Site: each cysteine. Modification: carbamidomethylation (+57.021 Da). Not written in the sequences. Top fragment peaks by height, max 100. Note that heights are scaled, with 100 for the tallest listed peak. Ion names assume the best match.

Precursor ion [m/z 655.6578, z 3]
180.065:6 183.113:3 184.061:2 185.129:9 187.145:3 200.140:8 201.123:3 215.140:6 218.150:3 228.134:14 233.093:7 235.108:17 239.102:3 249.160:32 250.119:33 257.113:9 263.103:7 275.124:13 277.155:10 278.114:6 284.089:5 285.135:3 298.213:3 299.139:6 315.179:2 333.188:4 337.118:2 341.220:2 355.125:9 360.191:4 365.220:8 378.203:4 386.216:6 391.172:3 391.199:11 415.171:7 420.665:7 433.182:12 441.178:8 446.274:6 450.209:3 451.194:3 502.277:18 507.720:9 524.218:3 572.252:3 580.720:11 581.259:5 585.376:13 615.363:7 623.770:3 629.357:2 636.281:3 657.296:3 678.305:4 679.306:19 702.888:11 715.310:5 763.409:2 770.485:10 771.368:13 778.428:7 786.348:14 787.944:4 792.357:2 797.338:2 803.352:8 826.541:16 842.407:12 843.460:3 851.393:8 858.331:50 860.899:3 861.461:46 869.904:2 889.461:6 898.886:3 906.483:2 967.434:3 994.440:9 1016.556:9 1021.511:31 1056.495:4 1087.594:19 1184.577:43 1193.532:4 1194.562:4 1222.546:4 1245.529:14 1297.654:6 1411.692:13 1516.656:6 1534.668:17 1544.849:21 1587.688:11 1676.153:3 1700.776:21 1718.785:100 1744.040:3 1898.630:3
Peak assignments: 218.150 -> y2 +AK, 365.220 -> y3 +F, 183.113 -> y3²⁺, 502.277 -> y4 +H, 615.363 -> y5 +L, 778.428 -> y6 +Y, 906.483 -> y7 +Q, 1021.511 -> y8 +D, 1184.577 -> y9 +Y, 1297.654 -> y10 +L, 1411.692 -> y11 +N, 278.114 -> b2 +NY, 441.178 -> b3 +Y, 200.140 -> y2-H2O, 201.123 -> y2-NH3, 889.461 -> y7-NH3, 792.357 -> b12-NH3²⁺, 250.119 -> a2, 341.220 -> int. LNL, 391.199 -> int. YLN
Potential peptides:
* NYYLNLYDQYLHFAK (confidence 99%)
Molecular formula: C95H129N21O25; Precursor mass error: +2.4 ppm; Share of listed intensity explained: 22%; Protein match: 2-aminoethylphosphonate--pyruvate transaminase (FUT82_08635, A0A0B7GPP9)

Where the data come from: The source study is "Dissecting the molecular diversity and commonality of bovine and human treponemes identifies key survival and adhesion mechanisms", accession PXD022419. Sample conditions: organism: Treponema phagedenis; material: cell pellet. The proteins had been digested by trypsin. Note that the instrument was Q Exactive.